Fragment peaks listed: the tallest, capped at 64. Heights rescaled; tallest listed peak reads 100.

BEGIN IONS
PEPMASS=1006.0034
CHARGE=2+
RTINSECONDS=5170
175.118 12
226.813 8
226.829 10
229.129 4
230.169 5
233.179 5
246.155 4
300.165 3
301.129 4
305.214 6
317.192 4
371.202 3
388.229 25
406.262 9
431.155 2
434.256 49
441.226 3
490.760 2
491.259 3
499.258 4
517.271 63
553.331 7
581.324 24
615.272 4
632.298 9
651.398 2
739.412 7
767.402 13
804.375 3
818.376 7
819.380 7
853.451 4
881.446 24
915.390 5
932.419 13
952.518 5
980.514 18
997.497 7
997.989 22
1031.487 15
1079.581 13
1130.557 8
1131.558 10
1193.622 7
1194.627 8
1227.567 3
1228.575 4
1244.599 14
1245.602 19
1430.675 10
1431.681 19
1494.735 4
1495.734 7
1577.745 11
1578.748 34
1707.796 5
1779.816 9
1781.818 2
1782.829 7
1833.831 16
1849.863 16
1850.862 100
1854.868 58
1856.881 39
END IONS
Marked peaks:
y1: 175.12
y2: 246.16
y3: 317.19
y4: 388.23
y5: 517.27
y6: 632.30
y7: 818.38
y8: 932.42
y9: 1031.49
y10: 1130.56
y11: 1244.60
y12: 1430.68
y13: 1577.75
b1: 434.26
b2: 581.32
b3: 767.40
b4: 881.45
b5: 980.51
b6: 1079.58
b7: 1193.62
b9: 1494.74
y2-NH3: 229.13
y3-NH3: 300.17
y4-NH3: 371.20
y5-H2O: 499.26
y6-NH3: 615.27
y8-NH3: 915.39
y11-NH3: 1227.57
a1: 406.26
a2: 553.33
a3: 739.41
a4: 853.45
a5: 952.52
internal WN: 301.13
internal WDE: 431.16
intact tag: 305.21
y7+i: 819.38
y10+i: 1131.56
b7+i: 1194.63
y11-NH3+i: 1228.58
y11+i: 1245.60
Call: [+304.2071]-EFWNVVNWDEAAAR
Confidence: 99%
Mods: a TMTpro tag on the N-terminus | Share of listed intensity explained: 55% | Cleavages seen: 13 of 13 | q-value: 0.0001 | Precursor neutral mass: 2009.992 Da

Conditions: Proteins were digested with trypsin. Acquisition was done on Orbitrap Fusion Lumos.